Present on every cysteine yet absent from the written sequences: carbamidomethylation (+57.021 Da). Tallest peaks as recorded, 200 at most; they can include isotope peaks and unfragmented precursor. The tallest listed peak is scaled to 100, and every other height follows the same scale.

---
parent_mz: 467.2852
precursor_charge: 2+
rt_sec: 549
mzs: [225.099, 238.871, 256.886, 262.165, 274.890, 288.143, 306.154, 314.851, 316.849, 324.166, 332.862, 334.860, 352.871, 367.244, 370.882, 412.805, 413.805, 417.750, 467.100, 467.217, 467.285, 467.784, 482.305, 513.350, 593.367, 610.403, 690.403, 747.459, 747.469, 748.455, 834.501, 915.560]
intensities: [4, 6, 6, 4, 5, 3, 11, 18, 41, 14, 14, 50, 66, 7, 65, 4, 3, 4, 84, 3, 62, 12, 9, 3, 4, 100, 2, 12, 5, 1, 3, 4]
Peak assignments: 513.350 is y4; 610.403 is y5 +P; 747.459 is y6 +H; 417.750 is y7^2 +S; 324.166 is b3 +VSH; 690.403 is b6 +PIR; 306.154 is b3-18; 467.285 is p^2; 367.244 is int PIR; 467.784 is p^2+i
Interpretation: VSHPIRPK
Probability correct: 0.99
Chemical formula: C42H72N14O10 | Explained intensity: 36% | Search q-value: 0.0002

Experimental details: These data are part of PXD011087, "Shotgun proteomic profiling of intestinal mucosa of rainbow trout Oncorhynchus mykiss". Sample origin: Oncorhynchus mykiss. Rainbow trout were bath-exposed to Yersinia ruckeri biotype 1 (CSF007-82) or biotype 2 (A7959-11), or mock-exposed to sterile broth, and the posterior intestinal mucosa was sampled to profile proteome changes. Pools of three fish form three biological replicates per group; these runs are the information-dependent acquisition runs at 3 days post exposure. Sample conditions: material: posterior intestinal mucosa; treatment: Yersinia ruckeri biotype 2 (A7959-11) bath exposure; time: 3 days post exposure; extract: FASP tryptic digest. The proteins had been digested by trypsin. Acquisition was done on TripleTOF 5600.